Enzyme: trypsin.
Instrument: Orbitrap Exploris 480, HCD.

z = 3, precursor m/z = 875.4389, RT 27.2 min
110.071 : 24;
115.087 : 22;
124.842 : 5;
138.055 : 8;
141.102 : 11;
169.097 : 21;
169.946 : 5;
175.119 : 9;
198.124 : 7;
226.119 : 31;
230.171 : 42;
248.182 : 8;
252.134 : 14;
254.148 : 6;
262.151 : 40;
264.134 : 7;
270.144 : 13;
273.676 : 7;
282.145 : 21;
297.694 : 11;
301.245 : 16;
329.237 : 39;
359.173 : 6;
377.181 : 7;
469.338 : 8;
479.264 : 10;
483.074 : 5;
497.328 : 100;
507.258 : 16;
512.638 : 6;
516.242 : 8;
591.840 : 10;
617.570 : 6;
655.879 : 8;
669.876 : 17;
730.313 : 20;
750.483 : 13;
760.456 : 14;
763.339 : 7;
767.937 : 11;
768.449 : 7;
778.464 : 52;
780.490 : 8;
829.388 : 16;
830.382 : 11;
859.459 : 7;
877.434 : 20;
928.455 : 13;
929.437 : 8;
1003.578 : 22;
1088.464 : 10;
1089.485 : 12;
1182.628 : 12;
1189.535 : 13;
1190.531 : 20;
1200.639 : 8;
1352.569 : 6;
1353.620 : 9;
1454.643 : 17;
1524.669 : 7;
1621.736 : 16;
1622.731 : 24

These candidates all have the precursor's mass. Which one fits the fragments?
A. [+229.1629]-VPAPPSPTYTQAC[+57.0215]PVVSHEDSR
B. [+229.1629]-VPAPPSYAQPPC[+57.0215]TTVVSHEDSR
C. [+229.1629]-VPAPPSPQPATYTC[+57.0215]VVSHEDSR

Option: C; peptide: [+229.1629]-VPAPPSPQPATYTC[+57.0215]VVSHEDSR.

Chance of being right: 99%
Matched peaks: 110.071 -> imm. H, 141.102 -> int PA-CO, 169.097 -> int PA, 175.119 -> y1, 198.124 -> int PQ-CO, 226.119 -> int PQ, 230.171 -> cleaved tag, 252.134 -> int PAT-H2O, 262.151 -> y2, 264.134 -> int PPS-H2O, 270.144 -> int PAT, 282.145 -> int PPS, 301.245 -> a1, 329.237 -> b1, 359.173 -> y3-H2O, 377.181 -> y3, 469.338 -> a3, 497.328 -> b3, 507.258 -> int PPSPQ, 730.313 -> y6, 760.456 -> b6-H2O, 778.464 -> b6, 829.388 -> y7, 928.455 -> y8, 1003.578 -> b8, 1088.464 -> y9, 1189.535 -> y10, 1352.569 -> y11, 1524.669 -> y13, 1621.736 -> y14, 1622.731 -> y14 M+1